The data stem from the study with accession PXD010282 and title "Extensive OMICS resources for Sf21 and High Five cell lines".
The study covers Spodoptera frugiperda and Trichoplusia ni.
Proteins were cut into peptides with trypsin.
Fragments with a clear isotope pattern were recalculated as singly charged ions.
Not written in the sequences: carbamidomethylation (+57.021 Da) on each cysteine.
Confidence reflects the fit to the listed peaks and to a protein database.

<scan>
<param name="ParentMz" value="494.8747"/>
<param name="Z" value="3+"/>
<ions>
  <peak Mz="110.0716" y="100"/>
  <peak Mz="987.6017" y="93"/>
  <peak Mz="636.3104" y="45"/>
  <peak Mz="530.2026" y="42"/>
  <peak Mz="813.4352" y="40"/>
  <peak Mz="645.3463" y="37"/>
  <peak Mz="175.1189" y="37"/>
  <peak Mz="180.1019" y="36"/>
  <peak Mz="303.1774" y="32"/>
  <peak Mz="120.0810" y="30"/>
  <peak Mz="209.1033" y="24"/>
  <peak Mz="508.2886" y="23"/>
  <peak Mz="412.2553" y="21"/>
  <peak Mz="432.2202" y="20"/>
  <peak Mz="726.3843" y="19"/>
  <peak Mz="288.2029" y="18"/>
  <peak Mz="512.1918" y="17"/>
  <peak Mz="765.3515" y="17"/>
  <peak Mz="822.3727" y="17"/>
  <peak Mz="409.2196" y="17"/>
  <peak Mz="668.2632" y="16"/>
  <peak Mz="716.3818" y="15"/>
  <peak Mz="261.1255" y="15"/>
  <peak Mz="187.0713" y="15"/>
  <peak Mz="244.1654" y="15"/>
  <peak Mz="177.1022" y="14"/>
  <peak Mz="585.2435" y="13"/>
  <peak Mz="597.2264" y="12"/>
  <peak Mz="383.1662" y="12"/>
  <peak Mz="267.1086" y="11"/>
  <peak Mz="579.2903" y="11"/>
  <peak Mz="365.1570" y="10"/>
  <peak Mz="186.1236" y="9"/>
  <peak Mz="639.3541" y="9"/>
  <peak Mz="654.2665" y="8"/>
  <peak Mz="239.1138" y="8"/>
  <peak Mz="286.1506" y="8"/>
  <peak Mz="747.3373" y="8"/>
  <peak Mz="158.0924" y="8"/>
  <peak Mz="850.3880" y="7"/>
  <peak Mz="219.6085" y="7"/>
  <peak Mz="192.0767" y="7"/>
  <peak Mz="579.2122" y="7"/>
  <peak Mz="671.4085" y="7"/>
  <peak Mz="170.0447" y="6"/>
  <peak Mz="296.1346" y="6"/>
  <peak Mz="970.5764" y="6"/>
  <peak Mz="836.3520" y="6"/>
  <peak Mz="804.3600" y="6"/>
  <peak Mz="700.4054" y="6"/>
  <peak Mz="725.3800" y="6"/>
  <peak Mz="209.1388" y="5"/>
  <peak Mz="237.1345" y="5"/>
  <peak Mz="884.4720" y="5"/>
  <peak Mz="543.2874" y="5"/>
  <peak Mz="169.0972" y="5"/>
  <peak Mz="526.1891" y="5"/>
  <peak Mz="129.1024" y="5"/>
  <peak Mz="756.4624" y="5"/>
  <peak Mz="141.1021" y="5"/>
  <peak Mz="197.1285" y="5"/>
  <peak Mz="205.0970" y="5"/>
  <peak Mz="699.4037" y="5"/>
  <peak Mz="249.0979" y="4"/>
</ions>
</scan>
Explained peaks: y_1 +R = 175.1189; y_2 +Q = 303.1774; y_3 +E = 432.2202; y_4 +F = 579.2903; y_5 +G = 636.3104; y_6 +E = 765.3515; y_7 +G = 822.3727; b_2 +AH = 209.1033; b_3 +S = 296.1346; b_4 +S = 383.1662; b_5 +M[+15.9949] = 530.2026; y_1-NH3 = 158.0924; y_2-NH3 = 286.1506; y_6-H2O = 747.3373; y_7-H2O = 804.3600; y_10-H2O^2+ = 585.2435; b_4-H2O = 365.1570; b_5-H2O = 512.1918; b_7-CH4SO = 654.2665; int GF-CO = 177.1022; int GE = 187.0713; int GF = 205.0970; H immonium = 110.0716; F immonium = 120.0810
Suggested sequence: AHSSM[+15.9949]MGEGFEQR (98%)
Molecular formula: C59H91N19O22S2 | Error: -0.3 ppm | Backbone bonds with an ion: 11 of 12 | Neutral mass: 1481.602 Da | Residues the ladder does not order: A1-H2